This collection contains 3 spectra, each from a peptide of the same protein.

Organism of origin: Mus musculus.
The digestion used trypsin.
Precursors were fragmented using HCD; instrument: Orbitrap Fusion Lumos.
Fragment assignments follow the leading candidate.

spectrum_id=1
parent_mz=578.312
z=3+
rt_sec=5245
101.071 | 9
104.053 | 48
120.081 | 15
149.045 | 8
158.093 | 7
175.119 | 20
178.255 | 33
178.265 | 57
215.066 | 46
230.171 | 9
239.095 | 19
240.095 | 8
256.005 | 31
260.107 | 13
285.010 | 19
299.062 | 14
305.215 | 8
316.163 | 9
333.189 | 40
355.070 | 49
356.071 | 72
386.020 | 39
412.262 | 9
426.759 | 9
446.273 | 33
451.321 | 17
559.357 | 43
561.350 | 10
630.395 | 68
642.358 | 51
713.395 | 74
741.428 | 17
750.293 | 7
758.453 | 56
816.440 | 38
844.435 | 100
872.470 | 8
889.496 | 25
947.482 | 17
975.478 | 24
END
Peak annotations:
- 175.119: y1 +R
- 333.189: y3 +GT
- 446.273: y4 +L
- 559.357: y5 +L
- 630.395: y6 +A
- 758.453: y7 +Q
- 889.496: y8 +M
- 642.358: b6
- 713.395: b7 +A
- 844.435: b8 +M
- 975.478: b9 +M
- 158.093: y1-NH3
- 316.163: y3-NH3
- 741.428: y7-NH3
- 872.470: y8-NH3
- 120.081: b2-NH3²⁺
- 816.440: a8
- 947.482: a9
- 260.107: internal MQ
- 101.071: imm(Q)
- 104.053: imm(M)
Proposed peptide: VRISADAMMQALLGTR (near certain)

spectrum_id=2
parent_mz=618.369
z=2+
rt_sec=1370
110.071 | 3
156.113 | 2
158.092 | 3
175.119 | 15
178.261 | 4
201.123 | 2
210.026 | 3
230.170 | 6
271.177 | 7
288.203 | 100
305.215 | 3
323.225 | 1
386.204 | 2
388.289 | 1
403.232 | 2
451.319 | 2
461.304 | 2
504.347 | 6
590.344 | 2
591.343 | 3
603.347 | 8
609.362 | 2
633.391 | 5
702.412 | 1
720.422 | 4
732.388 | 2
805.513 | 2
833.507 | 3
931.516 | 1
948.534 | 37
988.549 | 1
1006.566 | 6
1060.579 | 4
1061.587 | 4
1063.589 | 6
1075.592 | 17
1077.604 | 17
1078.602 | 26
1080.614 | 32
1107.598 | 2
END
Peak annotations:
- 175.119: y1 +R
- 288.203: y2 +L
- 403.232: y3 +D
- 603.347: y5 +SL
- 732.388: y6 +E
- 504.347: b2 +AK[+304.2071]
- 633.391: b3 +E
- 720.422: b4 +S
- 833.507: b5 +L
- 948.534: b6 +D
- 158.092: y1-NH3
- 271.177: y2-NH3
- 386.204: y3-NH3
- 702.412: b4-H2O
- 805.513: a5
- 609.362: precursor-H2O²⁺
- 201.123: internal SL
- 305.215: intact tag
Proposed peptide: AK[+304.2071]ESLDLR (near certain)

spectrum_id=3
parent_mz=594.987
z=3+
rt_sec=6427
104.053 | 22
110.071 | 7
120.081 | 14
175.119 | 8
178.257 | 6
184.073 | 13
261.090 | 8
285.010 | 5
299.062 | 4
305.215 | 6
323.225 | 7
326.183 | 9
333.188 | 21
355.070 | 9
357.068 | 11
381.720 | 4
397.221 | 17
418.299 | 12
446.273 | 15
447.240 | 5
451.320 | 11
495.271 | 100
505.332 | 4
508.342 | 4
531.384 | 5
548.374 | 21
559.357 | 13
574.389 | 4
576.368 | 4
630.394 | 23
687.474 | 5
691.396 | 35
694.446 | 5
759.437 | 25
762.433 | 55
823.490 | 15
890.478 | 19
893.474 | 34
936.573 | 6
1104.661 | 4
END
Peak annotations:
- 175.119: y1 +R
- 333.188: y3 +GT
- 446.273: y4 +L
- 559.357: y5 +L
- 630.394: y6 +A
- 759.437: y7 +Q[+0.9840]
- 890.478: y8 +M
- 418.299: b1 +[+304.2071]-I
- 505.332: b2 +S
- 576.368: b3 +A
- 691.396: b4 +D
- 762.433: b5 +A
- 893.474: b6 +M
- 548.374: a3
- 261.090: internal MQ[+0.9840]
- 104.053: imm(M)
- 305.215: intact tag
Proposed peptide: [+304.2071]-ISADAMMQ[+0.9840]ALLGTR (near certain)

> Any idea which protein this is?
Troponin I, cardiac muscle (Tnni3, P48787).

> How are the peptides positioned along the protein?
VRISADAMMQALLGTR (148-163), ISADAMMQALLGTR (150-163), AKESLDLR (164-171).

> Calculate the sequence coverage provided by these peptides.
In residues: 24 of 211, or 11%.